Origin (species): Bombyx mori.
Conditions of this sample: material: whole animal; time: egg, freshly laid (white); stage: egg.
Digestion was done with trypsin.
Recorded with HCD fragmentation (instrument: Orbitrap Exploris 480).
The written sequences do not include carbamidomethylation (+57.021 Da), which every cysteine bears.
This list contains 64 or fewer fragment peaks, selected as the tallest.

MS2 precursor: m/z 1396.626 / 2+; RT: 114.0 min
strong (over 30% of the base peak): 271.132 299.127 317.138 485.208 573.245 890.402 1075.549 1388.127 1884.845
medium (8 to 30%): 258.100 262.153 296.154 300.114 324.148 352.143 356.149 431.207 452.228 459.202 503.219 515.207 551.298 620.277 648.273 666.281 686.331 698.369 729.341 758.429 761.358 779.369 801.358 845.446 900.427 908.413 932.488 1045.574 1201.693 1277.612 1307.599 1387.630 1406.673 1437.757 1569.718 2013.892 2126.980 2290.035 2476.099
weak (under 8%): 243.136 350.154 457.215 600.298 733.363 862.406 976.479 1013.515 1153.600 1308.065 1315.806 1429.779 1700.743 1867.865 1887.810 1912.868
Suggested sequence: (+42.01)-HHWYLEPSMYESDVMFFVYNR
Confidence: good
PTMs: acetylation on the N-terminus
Elemental formula: C131H174N30O35S2
Calculated mass: 2791.2199 Da
Explained intensity: 62%
Bond coverage: 12 of 20
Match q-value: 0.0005
Precursor neutral mass: 2791.237 Da
Fragment assignments:
452.228: y3
551.298: y4
698.369: y5
976.479: y7
1075.549: y8
1277.612: y10
1569.718: y12
1884.845: y15
2013.892: y16
2126.980: y17
2290.035: y18
2476.099: y19
317.138: b2
503.219: b3
666.281: b4
779.369: b5
908.413: b6
299.127: b2-H2O
485.208: b3-H2O
648.273: b4-H2O
761.358: b5-H2O
890.402: b6-H2O
1387.630: precursor-H2O++
1388.127: precursor-NH3++
243.136: internal LE
296.154: internal HW-CO
324.148: internal HW
350.154: internal WY
600.298: internal HWYL